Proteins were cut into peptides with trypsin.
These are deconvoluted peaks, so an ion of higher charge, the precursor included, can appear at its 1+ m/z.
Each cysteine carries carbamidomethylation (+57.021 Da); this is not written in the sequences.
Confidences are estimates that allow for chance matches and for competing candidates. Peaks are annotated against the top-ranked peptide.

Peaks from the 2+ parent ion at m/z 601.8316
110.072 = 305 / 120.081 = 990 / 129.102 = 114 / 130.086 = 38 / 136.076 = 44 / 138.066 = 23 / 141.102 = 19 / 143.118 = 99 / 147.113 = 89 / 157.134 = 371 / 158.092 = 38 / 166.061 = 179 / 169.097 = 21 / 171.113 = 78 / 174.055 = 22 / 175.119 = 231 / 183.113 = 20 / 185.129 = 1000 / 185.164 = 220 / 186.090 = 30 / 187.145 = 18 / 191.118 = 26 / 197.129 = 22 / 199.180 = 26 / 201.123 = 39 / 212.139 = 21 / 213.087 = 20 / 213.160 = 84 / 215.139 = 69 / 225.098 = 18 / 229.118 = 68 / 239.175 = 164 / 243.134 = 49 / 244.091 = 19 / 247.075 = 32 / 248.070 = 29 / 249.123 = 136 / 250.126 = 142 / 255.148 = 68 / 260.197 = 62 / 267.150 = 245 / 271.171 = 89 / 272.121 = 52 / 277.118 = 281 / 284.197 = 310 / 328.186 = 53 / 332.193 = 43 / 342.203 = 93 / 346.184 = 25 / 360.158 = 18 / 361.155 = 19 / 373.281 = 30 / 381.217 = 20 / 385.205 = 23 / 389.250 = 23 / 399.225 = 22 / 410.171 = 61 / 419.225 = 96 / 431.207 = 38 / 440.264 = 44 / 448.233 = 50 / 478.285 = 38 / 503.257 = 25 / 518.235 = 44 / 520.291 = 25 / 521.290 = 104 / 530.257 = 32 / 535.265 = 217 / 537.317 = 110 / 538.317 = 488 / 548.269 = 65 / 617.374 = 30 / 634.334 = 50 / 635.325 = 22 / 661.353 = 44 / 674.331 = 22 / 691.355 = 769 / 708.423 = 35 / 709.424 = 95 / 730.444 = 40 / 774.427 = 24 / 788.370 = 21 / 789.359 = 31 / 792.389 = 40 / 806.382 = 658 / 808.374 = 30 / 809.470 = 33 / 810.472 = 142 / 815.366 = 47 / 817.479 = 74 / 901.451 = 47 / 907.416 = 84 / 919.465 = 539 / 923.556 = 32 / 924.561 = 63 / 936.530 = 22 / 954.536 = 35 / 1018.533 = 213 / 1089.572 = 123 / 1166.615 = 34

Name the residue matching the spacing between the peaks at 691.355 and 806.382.
The spacing of 115.027 matches asparagine (N) with deamidation, whose residue mass is 115.027.

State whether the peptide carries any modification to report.
Yes (deamidation on N5).

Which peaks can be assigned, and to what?
143.118 int. AV-CO; 157.134 a2; 158.092 y1-NH3; 171.113 int. AV; 175.119 y1; 185.129 b2; 185.164 int. VL-CO; 201.123 int. LN(+0.98)-CO; 213.160 int. VL; 229.118 int. LN(+0.98); 248.070 int. SC; 284.197 b3; 328.186 int. VLN(+0.98); 346.184 y6^2; 361.155 int. SCL; 385.205 int. VLN(+0.98)G; 399.225 int. AVLN(+0.98); 431.207 y3-NH3; 448.233 y3; 518.235 y4-NH3; 535.265 y4; 634.334 y5; 674.331 y6-NH3; 691.355 y6; 788.370 y7-H2O; 789.359 y7-NH3; 806.382 y7; 901.451 y8-H2O; 919.465 y8; 1018.533 y9; 1089.572 y10

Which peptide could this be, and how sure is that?
IAVLN(+0.98)GVSCLR
Assignment confidence: firm

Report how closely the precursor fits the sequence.
Using the theoretical m/z of 601.8317, one obtains an error of -0.2 ppm.

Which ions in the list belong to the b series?
b2 and b3.